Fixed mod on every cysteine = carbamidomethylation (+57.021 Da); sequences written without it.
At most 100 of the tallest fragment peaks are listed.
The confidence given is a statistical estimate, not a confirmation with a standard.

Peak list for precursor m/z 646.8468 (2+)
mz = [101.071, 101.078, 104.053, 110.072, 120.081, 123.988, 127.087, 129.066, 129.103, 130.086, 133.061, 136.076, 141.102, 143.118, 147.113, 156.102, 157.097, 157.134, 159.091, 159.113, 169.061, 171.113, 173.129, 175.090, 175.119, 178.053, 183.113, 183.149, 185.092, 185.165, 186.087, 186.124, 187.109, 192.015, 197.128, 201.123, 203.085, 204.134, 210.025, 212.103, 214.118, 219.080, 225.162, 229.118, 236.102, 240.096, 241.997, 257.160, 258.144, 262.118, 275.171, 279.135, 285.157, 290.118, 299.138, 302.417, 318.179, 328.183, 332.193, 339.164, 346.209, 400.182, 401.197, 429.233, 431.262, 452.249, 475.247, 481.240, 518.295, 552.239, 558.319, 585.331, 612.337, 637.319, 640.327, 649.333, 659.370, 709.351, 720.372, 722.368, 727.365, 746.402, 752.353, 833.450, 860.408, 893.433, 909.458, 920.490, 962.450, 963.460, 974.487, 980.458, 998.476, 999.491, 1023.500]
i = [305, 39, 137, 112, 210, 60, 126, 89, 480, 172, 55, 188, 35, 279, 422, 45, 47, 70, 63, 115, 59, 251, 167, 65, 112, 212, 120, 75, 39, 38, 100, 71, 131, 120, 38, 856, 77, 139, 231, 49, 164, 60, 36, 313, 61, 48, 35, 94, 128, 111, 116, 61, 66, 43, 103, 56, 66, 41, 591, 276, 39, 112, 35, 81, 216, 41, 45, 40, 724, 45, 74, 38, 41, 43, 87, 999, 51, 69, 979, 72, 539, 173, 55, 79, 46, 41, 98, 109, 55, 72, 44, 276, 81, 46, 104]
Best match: GLVNYSALEAQK
Conf.: probable
Next best: none
Modifications: none; Share of listed intensity explained: 21%; Cleavages seen: 9 of 11; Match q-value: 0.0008; Order not shown by the fragments: G1-L2, A7-L8
Fragment matches: 147.113 is y_1 +K; 275.171 is y_2 +Q; 346.209 is y_3 +A; 475.247 is y_4 +E; 659.370 is y_6 +AL; 746.402 is y_7 +S; 909.458 is y_8 +Y; 1023.500 is y_9 +N; 171.113 is b_2 +GL; 129.103 is y_1-H2O; 130.086 is y_1-NH3; 257.160 is y_2-H2O; 258.144 is y_2-NH3; 143.118 is a_2; 101.071 is immonium Q; 136.076 is immonium Y

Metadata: Proteolysis: trypsin. Measured on Orbitrap Fusion. Peaks come from MaxQuant's processed lists, in which most multiply charged fragments are given as 1+.